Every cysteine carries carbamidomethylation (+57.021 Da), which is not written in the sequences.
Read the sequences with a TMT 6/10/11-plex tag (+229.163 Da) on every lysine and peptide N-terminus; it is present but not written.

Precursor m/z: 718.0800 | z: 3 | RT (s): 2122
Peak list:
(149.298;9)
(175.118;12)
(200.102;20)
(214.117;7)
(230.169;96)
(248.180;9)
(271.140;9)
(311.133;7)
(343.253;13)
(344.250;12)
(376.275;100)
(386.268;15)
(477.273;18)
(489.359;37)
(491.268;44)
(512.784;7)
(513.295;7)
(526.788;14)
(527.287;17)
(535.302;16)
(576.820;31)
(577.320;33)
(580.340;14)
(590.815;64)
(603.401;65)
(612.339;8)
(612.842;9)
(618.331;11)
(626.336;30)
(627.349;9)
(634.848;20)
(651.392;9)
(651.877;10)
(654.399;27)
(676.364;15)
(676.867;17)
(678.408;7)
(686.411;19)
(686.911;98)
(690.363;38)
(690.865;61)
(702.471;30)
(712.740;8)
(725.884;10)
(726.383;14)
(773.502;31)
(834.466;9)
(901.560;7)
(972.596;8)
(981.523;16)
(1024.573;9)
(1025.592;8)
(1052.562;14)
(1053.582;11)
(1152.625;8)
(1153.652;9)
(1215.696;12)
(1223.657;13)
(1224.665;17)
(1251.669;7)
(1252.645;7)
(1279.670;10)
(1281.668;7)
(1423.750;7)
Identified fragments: AQ internal (200.10); VN internal (214.12); whole tag (230.17); AQA internal (271.14); y1 (376.28); b1 (386.27); y2 (489.36); b8^2 (491.27); b9^2 (526.79); b9^2 13C (527.29); b4-NH3 (580.34); b10^2 (590.82); y3 (603.40); b11^2 (626.34); b12^2 (690.36); b12^2 13C (690.87); y4 (702.47); b13^2 (725.88); b13^2 13C (726.38); y5 (773.50); b7-H2O (834.47); y6 (901.56); y7 (972.60); b8 (981.52); a9 (1024.57); b9 (1052.56); b11 (1251.67)
Peptide candidates:
- RPGGPTGEAQAQAVNIK (almost certain)
PTMs: only the fixed ones
Monoisotopic mass: 2151.2166 Da
Share of listed intensity explained: 59%
From protein: LLGL scribble cell polarity complex component 2 (Llgl2, Q3TJ91)
Residues: 668-684
Residues the ladder does not order: P2-E8

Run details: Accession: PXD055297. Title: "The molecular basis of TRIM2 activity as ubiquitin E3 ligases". Species in the dataset: Homo sapiens and Mus musculus. Sample conditions: method: TMT isobaric labelling, high pH reversed-phase fractionation, nanoLC-MS/MS DDA; fraction: fraction 11. Digest: trypsin. Spectra were acquired by HCD fragmentation.